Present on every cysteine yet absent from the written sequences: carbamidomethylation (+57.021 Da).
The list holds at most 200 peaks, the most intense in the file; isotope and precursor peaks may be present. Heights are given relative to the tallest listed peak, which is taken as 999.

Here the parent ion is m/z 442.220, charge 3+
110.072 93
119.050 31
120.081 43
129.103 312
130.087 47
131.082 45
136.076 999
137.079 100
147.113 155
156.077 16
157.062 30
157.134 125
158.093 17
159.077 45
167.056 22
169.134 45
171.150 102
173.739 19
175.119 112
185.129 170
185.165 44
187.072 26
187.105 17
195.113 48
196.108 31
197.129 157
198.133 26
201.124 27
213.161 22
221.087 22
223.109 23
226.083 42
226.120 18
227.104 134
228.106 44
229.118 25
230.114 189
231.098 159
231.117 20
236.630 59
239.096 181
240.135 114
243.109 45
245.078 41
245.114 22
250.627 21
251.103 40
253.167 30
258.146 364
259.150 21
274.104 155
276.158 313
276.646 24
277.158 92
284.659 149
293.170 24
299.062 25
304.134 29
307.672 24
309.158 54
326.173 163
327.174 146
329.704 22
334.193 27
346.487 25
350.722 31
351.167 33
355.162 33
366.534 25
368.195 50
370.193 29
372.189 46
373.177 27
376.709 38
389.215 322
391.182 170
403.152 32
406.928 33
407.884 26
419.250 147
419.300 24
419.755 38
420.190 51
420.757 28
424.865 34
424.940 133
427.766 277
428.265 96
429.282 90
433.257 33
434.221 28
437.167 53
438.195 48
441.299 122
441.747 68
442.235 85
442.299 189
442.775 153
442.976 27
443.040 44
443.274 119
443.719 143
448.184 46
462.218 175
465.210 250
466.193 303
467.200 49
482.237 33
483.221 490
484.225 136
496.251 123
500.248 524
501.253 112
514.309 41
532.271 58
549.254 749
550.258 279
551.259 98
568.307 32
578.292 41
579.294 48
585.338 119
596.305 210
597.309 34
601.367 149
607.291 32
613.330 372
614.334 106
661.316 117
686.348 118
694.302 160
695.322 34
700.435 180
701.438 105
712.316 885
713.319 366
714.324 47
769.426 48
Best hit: KENQIYSADEK - 99%
Modifications: none
Calculated mass: 1323.6307 Da
Share of listed intensity explained: 53%
Bonds covered: 9 of 10
Observed mass: 1323.638 Da
Stretches of unproven order: K1-E2
Identified fragments: 136.076 (immonium Y), 712.316 (y6), 549.254 (y5), 500.248 (b4), 483.221 (b4-NH3), 613.330 (b5), 713.319 (y6 13C), 258.146 (b2), 276.158 (y2), 129.103 (y1-H2O), 550.258 (y5 13C), 596.305 (b5-NH3), 462.218 (y4), 391.182 (y3), 694.302 (y6-H2O), 147.113 (y1), 274.104 (int SAD), 484.225 (b4-NH3 13C), 585.338 (a5), 240.135 (b2-H2O), 501.253 (b4 13C), 614.334 (b5 13C), 137.079 (immonium Y 13C), 551.259 (y5 13C2), 277.158 (y2 13C), 437.167 (int YSAD), 714.324 (y6 13C2), 130.087 (y1-NH3), 372.189 (b3), 159.077 (int SA), 131.082 (int SA-CO), 243.109 (int NQ), 245.078 (int DE), 251.103 (int YS), 597.309 (b5-NH3 13C), 482.237 (b4-H2O), 355.162 (b3-NH3), 373.177 (y3-H2O), 187.072 (int AD), 223.109 (int YS-CO), 250.627 (b4²⁺), 259.150 (b2 13C)

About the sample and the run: The biological source of the sample is Homo sapiens. Digestion protease: trypsin. Method used for fragmentation: HCD.